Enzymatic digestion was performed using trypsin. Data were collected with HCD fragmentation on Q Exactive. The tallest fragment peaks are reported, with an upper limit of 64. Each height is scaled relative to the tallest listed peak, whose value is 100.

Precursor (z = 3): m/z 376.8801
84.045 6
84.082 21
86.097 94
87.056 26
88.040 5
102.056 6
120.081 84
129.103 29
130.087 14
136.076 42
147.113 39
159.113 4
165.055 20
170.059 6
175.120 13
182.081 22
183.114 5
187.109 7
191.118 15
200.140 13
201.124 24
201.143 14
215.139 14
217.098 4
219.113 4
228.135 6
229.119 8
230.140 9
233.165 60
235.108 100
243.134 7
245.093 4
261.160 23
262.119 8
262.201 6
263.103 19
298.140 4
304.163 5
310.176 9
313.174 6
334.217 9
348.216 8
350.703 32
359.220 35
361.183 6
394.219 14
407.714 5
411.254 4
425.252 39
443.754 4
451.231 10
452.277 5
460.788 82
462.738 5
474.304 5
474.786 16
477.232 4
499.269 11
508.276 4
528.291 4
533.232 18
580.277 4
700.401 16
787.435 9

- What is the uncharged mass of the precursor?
  1127.618 Da, the result of (m/z minus 1.00728) times 3.

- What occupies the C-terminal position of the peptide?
  Lysine, i.e. K.

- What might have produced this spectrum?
  1. IEVSPEAQKK: 99%

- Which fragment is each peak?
  147.113 [y1], 474.304 [y4], 700.401 [y6], 350.703 [y6^2+], 787.435 [y7], 394.219 [y7^2+], 443.754 [y8^2+], 508.276 [y9^2+], 243.134 [b2], 129.103 [y1-H2O], 130.087 [y1-NH3], 499.269 [y9-H2O^2+], 215.139 [a2], 298.140 [internal-PEA], 84.045 [immonium E-H2O], 84.082 [immonium K-NH3], 86.097 [immonium L/I], 102.056 [immonium E]